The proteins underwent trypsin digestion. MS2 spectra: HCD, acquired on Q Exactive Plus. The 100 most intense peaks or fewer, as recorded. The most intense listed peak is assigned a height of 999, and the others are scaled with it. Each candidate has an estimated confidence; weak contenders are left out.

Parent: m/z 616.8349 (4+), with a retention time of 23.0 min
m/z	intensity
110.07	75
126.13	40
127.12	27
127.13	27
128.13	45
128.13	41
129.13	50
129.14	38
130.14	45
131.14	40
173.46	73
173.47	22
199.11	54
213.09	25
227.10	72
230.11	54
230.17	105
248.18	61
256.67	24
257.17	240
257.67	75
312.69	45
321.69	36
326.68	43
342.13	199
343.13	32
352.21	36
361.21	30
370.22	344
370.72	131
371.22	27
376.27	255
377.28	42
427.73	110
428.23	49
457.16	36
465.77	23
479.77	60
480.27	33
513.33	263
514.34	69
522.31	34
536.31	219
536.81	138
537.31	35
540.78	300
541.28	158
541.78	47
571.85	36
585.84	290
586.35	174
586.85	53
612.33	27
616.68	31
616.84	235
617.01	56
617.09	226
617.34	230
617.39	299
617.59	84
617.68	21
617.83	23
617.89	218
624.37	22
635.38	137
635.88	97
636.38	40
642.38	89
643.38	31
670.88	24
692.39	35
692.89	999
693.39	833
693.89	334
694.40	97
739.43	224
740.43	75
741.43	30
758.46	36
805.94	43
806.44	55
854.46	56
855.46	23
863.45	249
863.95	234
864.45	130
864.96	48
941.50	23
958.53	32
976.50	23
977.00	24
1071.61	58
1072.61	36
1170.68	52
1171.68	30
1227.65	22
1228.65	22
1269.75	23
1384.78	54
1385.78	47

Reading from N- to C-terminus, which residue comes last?
K (lysine).

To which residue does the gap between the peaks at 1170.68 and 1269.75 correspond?
The spacing comes out at 99.07. That corresponds to valine (V), residue mass 99.07.

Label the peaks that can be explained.
y1 +K[TMT6plex] 376.27, y2 +H 513.33, y2^2 257.17, y3 +E 642.38, y3^2 321.69, y4 +P 739.43, y4^2 370.22, y5 +D 854.46, y5^2 427.73, y7^2 +PE 540.78, b6 958.53, b6^2 479.77, b7 +L 1071.61, b7^2 536.31, b8 +V 1170.68, b8^2 585.84, b9 +V 1269.75, b9^2 635.38, b10 +D 1384.78, b10^2 692.89, b12^2 +PE 805.94, b13^2 +D 863.45, b15^2 +PE 976.50, y3-H2O 624.37, y3-H2O^2 312.69, y4-H2O^2 361.21, b6-NH3 941.50, prec-H2O^4 612.33, prec^4 616.84, internal PE-CO 199.11, internal DP 213.09, internal PE 227.10, internal DPE 342.13, internal DPED 457.16, immonium H 110.07, tag ion 230.17, reporter ion 126.13, reporter ion 127.12, reporter ion 127.13, reporter ion 128.13, reporter ion 128.13, reporter ion 129.13, reporter ion 129.14, reporter ion 130.14, reporter ion 131.14, y2^2 iso1 257.67, internal DPE iso1 343.13, y4^2 iso1 370.72, y4^2 iso2 371.22, y1 iso1 377.28, y5^2 iso1 428.23, b6^2 iso1 480.27, y2 iso1 514.34, b7^2 iso1 536.81, b7^2 iso2 537.31, y7^2 iso1 541.28, y7^2 iso2 541.78, b8^2 iso1 586.35, b8^2 iso2 586.85, prec^4 iso1 617.09, prec^4 iso2 617.34, prec^4 iso3 617.59, b9^2 iso1 635.88, b9^2 iso2 636.38, y3 iso1 643.38, b10^2 iso1 693.39, b10^2 iso2 693.89, b10^2 iso3 694.40, y4 iso1 740.43, y4 iso2 741.43, b12^2 iso1 806.44, y5 iso1 855.46, b13^2 iso1 863.95, b13^2 iso2 864.45, b13^2 iso3 864.96, b15^2 iso1 977.00, b7 iso1 1072.61, b8 iso1 1171.68, b10 iso1 1385.78

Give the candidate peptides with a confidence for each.
[TMT6plex]-GRWETVLVVDPEDPEHK[TMT6plex], firm

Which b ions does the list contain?
b6, b7, b8, b9, b10, b12, b13 and b15.

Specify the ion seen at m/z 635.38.
For m/z 635.38, the assignment is b9^2: the first 9 residues (GRWETVLVV), charge 2+.

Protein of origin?
Putative mitochondrion protein (CTHT_0058180, G0SCR7, Chaetomium thermophilum), residues 178 to 194.